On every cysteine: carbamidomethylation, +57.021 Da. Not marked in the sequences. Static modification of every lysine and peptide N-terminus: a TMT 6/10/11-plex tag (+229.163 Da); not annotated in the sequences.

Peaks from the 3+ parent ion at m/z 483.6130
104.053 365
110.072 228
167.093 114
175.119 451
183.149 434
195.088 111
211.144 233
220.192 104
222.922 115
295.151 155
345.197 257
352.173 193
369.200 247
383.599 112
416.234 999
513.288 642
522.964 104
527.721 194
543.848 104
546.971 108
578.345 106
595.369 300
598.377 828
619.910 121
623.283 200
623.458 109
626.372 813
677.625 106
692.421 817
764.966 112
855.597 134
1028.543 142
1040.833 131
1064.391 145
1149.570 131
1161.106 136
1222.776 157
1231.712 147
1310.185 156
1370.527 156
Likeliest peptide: DAPLMPIIGHR
Reliability: very high, 99%
PTMs: only the fixed ones | Molecular formula: C62[13C]4H110N17[15N]O16S | Intensity explained: 71% | Source protein: C1q domain-containing protein (MGAL_10B068460, A0A8B6BRR3) | Location: 32-42
Fragment matches:
104.053 365 imm M
110.072 228 imm H
167.093 114 internal GH-CO
175.119 451 y1
183.149 434 internal PL-CO
195.088 111 internal GH
211.144 233 internal PL
220.192 104 ?
222.922 115 ?
295.151 155 y2-NH3
345.197 257 b1
352.173 193 y3-NH3
369.200 247 y3
383.599 112 ?
416.234 999 b2
513.288 642 b3
522.964 104 ?
527.721 194 ?
543.848 104 ?
546.971 108 ?
578.345 106 y5-NH3
595.369 300 y5
598.377 828 a4
619.910 121 ?
623.283 200 ?
623.458 109 ?
626.372 813 b4
677.625 106 ?
692.421 817 y6
764.966 112 ?
855.597 134 ?
1028.543 142 ?
1040.833 131 ?
1064.391 145 ?
1149.570 131 ?
1161.106 136 ?
1222.776 157 ?
1231.712 147 ?
1310.185 156 ?
1370.527 156 ?

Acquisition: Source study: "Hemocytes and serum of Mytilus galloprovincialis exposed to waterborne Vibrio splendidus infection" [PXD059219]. Species sampled: Mytilus galloprovincialis. The protease here was trypsin. Instrument: LTQ Orbitrap Elite.